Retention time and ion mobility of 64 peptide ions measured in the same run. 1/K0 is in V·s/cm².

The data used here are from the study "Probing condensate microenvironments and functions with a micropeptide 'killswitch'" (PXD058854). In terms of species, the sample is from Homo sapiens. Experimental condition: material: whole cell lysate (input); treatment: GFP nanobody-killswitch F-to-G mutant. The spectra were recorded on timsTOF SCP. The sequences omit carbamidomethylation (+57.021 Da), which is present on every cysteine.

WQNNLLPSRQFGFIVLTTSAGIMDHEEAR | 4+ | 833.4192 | 58.6 min | 1.082
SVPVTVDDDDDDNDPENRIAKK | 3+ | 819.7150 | 22.8 min | 0.959
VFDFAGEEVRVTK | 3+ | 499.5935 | 34.8 min | 0.816
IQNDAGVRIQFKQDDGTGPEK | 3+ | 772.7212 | 24.4 min | 0.937
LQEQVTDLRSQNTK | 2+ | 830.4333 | 18.0 min | 1.116
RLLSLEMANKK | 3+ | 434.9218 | 23.9 min | 0.760
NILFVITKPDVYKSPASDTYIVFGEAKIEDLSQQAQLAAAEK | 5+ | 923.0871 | 57.7 min | 1.106
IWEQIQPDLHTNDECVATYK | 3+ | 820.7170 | 36.7 min | 0.939
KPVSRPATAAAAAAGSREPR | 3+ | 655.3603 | 12.9 min | 0.965
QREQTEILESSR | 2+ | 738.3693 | 16.6 min | 1.018
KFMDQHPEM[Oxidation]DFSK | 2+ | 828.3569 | 26.1 min | 1.040
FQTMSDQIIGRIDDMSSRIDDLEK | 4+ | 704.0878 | 51.7 min | 0.940
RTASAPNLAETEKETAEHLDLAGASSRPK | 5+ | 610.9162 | 33.0 min | 0.903
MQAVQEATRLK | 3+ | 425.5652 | 19.4 min | 0.765
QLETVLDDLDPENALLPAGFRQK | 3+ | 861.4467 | 56.2 min | 1.094
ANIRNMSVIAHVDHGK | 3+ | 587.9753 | 21.4 min | 0.887
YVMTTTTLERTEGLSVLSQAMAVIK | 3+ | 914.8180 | 58.9 min | 1.146
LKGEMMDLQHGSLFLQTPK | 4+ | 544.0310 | 40.4 min | 0.830
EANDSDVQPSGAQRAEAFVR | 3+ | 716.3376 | 25.6 min | 0.879
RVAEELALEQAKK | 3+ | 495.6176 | 19.0 min | 0.810
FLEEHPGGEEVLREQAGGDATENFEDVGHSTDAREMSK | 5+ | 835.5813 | 32.7 min | 1.034
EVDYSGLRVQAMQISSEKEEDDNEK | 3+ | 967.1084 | 33.4 min | 1.035
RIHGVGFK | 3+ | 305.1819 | 13.9 min | 0.684
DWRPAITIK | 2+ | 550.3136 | 33.8 min | 0.909
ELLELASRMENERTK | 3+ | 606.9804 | 32.6 min | 0.881
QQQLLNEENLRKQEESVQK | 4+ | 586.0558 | 25.5 min | 0.831
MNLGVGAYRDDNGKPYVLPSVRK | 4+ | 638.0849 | 33.0 min | 0.906
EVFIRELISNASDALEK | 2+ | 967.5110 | 52.8 min | 1.201
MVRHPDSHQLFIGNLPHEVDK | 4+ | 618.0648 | 30.3 min | 0.921
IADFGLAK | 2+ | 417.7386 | 30.1 min | 0.766
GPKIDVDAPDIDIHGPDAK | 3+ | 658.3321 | 33.7 min | 0.964
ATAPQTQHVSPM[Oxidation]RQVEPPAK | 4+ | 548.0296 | 14.9 min | 0.896
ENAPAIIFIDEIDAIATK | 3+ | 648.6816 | 63.5 min | 0.945
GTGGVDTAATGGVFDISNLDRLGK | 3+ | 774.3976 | 46.4 min | 0.990
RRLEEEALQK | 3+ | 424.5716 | 13.1 min | 0.762
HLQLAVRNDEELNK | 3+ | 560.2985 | 21.8 min | 0.869
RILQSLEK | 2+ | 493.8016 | 18.4 min | 0.879
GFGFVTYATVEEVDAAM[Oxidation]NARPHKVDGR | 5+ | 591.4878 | 48.4 min | 0.878
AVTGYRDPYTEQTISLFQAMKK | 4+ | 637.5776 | 42.7 min | 0.899
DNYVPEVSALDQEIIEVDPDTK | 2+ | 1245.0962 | 52.8 min | 1.313
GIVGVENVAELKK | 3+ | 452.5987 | 30.7 min | 0.726
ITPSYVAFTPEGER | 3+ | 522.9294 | 35.6 min | 0.829
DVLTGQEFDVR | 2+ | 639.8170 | 34.7 min | 0.958
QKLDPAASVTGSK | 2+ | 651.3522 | 17.5 min | 0.953
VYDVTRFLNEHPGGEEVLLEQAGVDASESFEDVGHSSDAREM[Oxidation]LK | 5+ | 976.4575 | 52.2 min | 1.164
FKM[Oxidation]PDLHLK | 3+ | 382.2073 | 35.0 min | 0.702
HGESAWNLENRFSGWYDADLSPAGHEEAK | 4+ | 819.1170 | 42.4 min | 1.052
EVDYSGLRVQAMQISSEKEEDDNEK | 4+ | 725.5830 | 33.5 min | 0.942
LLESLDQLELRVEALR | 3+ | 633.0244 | 53.5 min | 0.905
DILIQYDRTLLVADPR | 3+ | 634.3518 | 45.7 min | 0.889
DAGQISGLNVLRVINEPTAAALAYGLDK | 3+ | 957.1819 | 60.5 min | 1.021
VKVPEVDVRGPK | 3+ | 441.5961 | 23.1 min | 0.737
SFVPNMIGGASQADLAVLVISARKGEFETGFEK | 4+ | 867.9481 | 58.3 min | 1.040
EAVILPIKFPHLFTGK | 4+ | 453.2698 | 51.5 min | 0.822
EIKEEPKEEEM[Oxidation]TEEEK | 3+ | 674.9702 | 11.7 min | 0.927
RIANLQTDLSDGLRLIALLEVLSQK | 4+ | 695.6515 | 63.5 min | 0.954
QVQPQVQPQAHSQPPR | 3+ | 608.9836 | 14.9 min | 0.893
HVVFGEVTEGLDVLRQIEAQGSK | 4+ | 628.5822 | 54.1 min | 0.882
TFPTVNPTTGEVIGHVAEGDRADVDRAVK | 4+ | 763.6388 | 37.1 min | 0.991
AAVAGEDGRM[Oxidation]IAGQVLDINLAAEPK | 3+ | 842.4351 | 43.0 min | 1.095
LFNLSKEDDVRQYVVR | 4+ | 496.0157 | 36.4 min | 0.812
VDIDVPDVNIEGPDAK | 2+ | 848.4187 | 41.0 min | 1.075
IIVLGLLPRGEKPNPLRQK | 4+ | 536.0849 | 38.3 min | 0.867
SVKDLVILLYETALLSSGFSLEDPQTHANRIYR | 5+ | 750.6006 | 63.7 min | 0.963